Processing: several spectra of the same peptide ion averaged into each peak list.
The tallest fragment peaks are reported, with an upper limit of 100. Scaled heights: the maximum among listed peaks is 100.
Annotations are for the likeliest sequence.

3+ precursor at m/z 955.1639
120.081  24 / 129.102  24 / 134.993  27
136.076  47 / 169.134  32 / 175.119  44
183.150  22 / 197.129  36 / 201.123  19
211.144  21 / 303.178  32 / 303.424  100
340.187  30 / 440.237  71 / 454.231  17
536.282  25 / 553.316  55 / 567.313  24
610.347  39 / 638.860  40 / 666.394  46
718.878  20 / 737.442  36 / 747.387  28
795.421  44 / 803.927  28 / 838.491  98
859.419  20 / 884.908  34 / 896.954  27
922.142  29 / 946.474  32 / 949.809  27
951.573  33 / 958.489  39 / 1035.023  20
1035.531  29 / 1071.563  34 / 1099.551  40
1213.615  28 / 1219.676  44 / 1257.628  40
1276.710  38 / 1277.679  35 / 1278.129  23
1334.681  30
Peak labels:
y1	175.119
y2	303.178
y3	440.237
y6	737.442
y7	838.491
y8	951.573
y11	1219.676
y11^2	610.347
y12	1276.710
y12^2	638.860
y13^2	718.878
y14^2	747.387
y15^2	803.927
y17^2	896.954
y19^2	1035.023
y20^2	1099.551
y25^3	922.142
b2	197.129
b6	666.394
b7	795.421
b8	958.489
b9	1071.563
b11	1257.628
a2	169.134
int(PL-28)	183.150
int(PL)	211.144
int(PLE)	340.187
int(PLEN)	454.231
int(PLENI)	567.313
imm. Y	136.076
y19^2 M+1	1035.531
Putative peptide: VPLENIEYIADLGC(cam)GPGNITALLHQR - almost certain
PTMs: carbamidomethylation on C14
Molecular formula: C126H203N35O39S
Theoretical neutral mass: 2862.4698 Da
Matched intensity: 69%
Order taken from the database: L3-I6, A10-D11, P16-N18, A21-L23

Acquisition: The material is from Escherichia coli. Precursors were fragmented using HCD.